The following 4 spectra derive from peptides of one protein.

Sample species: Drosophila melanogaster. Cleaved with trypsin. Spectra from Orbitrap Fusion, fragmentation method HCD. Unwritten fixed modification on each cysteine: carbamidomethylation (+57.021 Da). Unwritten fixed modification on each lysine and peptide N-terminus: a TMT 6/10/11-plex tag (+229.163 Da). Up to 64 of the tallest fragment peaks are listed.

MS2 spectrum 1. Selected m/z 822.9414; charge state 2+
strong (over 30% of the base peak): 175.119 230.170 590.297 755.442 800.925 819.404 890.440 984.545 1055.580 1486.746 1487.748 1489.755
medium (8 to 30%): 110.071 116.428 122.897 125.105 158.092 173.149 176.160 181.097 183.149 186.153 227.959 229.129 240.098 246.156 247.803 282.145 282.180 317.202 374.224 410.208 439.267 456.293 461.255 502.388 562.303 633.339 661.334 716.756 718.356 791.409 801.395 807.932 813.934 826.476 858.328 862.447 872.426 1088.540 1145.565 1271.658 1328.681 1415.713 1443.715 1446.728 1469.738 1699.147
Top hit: SGSEAGTAPTTPIAR [confident]
Peak identities: 175.119 y1 | 246.156 y2 | 456.293 y4 | 755.442 y7 | 826.476 y8 | 984.545 y10 | 1055.580 y11 | 1271.658 y13 | 1328.681 y14 | 317.202 b1 | 374.224 b2 | 461.255 b3 | 590.297 b4 | 661.334 b5 | 718.356 b6 | 819.404 b7 | 890.440 b8 | 1088.540 b10 | 158.092 y1-NH3 | 229.129 y2-NH3 | 439.267 y4-NH3 | 801.395 b7-H2O | 872.426 b8-H2O | 562.303 a4 | 633.339 a5 | 791.409 a7 | 862.447 a8 | 813.934 precursor-H2O++ | 282.180 int PIA | 230.170 cleaved tag

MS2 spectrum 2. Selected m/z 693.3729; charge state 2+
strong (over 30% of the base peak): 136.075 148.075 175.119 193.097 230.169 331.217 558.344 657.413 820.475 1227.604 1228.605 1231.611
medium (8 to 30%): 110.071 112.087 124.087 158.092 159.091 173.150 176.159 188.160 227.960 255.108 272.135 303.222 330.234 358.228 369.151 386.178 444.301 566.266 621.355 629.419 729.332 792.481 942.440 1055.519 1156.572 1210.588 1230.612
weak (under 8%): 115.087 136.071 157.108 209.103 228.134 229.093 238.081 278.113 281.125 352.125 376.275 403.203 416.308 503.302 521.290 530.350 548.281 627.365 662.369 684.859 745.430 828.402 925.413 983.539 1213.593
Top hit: TINVYYNNR [confident]
Peak identities: 175.119 y1 | 403.203 y3 | 566.266 y4 | 729.332 y5 | 828.402 y6 | 942.440 y7 | 1055.519 y8 | 331.217 b1 | 444.301 b2 | 558.344 b3 | 657.413 b4 | 820.475 b5 | 983.539 b6 | 157.108 y1-H2O | 158.092 y1-NH3 | 272.135 y2-NH3 | 386.178 y3-NH3 | 925.413 y7-NH3 | 303.222 a1 | 416.308 a2 | 530.350 a3 | 629.419 a4 | 792.481 a5 | 684.859 precursor-NH3++ | 228.134 int IN | 229.093 int NN | 278.113 int YN | 112.087 Imm-R-NH3 | 136.075 Imm-Y | 230.169 cleaved tag

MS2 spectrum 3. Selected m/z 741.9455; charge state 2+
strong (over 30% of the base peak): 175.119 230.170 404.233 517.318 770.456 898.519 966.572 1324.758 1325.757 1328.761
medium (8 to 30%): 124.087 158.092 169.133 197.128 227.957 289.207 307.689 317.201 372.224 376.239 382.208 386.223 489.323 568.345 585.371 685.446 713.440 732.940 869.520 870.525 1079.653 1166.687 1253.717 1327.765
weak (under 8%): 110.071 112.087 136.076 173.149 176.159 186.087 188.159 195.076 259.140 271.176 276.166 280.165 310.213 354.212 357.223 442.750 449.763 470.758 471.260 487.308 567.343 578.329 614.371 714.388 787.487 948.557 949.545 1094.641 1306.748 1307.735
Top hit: SSLPVGQPVLTR [confident]
Peak identities: 175.119 y1 | 276.166 y2 | 585.371 y5 | 357.223 y6++ | 869.520 y8 | 966.572 y9 | 1079.653 y10 | 1166.687 y11 | 317.201 b1 | 404.233 b2 | 517.318 b3 | 614.371 b4 | 713.440 b5 | 770.456 b6 | 898.519 b7 | 1094.641 b9 | 158.092 y1-NH3 | 259.140 y2-NH3 | 372.224 y3-NH3 | 568.345 y5-NH3 | 948.557 y9-H2O | 949.545 y9-NH3 | 386.223 b2-H2O | 289.207 a1 | 376.239 a2 | 489.323 a3 | 685.446 a5 | 870.525 a7 | 732.940 precursor-H2O++ | 169.133 int PV-CO | 186.087 int GQ | 197.128 int PV | 310.213 int LPV | 382.208 int PVGQ | 578.329 int PVGQPV | 112.087 Imm-R-NH3 | 230.170 cleaved tag

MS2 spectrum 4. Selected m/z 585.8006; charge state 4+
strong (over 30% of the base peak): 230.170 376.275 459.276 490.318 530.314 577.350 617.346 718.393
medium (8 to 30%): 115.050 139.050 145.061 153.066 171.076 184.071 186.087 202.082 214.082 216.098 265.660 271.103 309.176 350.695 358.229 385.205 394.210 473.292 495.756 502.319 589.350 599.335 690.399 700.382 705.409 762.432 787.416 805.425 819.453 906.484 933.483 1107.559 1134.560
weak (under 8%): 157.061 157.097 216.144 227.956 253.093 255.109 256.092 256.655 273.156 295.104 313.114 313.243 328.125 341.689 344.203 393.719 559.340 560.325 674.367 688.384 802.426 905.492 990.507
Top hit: QTASTSQGSGVGGSSGGQSNK [confident]
Peak identities: 376.275 y1 | 490.318 y2 | 577.350 y3 | 705.409 y4 | 762.432 y5 | 819.453 y6 | 906.484 y7 | 1107.559 y10 | 358.229 b1 | 459.276 b2 | 530.314 b3 | 617.346 b4 | 718.393 b5 | 805.425 b6 | 933.483 b7 | 990.507 b8 | 1134.560 b10 | 473.292 y2-NH3 | 559.340 y3-H2O | 560.325 y3-NH3 | 688.384 y4-NH3 | 344.203 y4-H2O++ | 802.426 y6-NH3 | 599.335 b4-H2O | 700.382 b5-H2O | 787.416 b6-H2O | 502.319 a3 | 589.350 a4 | 690.399 a5 | 905.492 a7 | 115.050 int GG | 145.061 int GS | 157.097 int GV | 184.071 int SN-H2O | 186.087 int QG | 202.082 int SN | 216.098 int SQ | 230.170 cleaved tag

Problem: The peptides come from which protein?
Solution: Protein purity of essence (poe, Q9VLT5).